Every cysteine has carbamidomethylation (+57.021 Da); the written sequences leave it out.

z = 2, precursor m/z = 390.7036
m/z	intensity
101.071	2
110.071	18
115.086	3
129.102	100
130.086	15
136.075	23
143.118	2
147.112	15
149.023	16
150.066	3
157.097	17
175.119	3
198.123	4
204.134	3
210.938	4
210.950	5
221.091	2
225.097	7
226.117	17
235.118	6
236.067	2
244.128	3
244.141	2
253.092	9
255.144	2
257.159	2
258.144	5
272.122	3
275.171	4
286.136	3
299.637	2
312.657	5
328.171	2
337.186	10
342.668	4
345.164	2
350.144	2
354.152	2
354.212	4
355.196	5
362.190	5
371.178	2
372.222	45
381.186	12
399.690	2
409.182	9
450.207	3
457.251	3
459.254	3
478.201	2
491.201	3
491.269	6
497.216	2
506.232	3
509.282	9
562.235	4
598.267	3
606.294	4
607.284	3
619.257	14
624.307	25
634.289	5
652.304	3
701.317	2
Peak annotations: 101.071 = imm(Q), 110.071 = imm(H), 129.102 = a2, 130.086 = y1-17, 147.112 = y1, 157.097 = b2, 198.123 = PQ-28 internal, 225.097 = DH-28 internal, 226.117 = PQ internal, 235.118 = HP internal, 244.128 = a3, 253.092 = DH internal, 255.144 = y4(2+), 257.159 = y2-18, 258.144 = y2-17, 272.122 = b3, 275.171 = y2, 312.657 = y5(2+), 350.144 = DHP internal, 354.212 = y3-18, 355.196 = y3-17, 362.190 = y6(2+), 372.222 = y3, 381.186 = a4, 409.182 = b4, 478.201 = DHPQ internal, 491.269 = y4-18, 506.232 = b5, 509.282 = y4, 606.294 = y5-18, 607.284 = y5-17, 624.307 = y5, 634.289 = b6
Best match: GVDHPQK - near certain
Chemical formula: C33H53N11O11 | Theoretical neutral mass: 779.3926 Da | Mass error: +0.1 ppm | Intensity explained: 73% | Bond coverage: 6 of 6 | Protein match: Phosphoglycerate kinase (LOC116299999, A0A6P8IBD6) | Location: 176-182 | Observed mass: 779.393 Da | Cleavage: one end was not made by the enzyme | Order not fixed by the main ion series: none

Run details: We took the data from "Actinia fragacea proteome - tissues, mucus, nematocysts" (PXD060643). The sample material stems from Actinia fragacea. The peptides result from digestion with trypsin. Recorded on Q Exactive HF.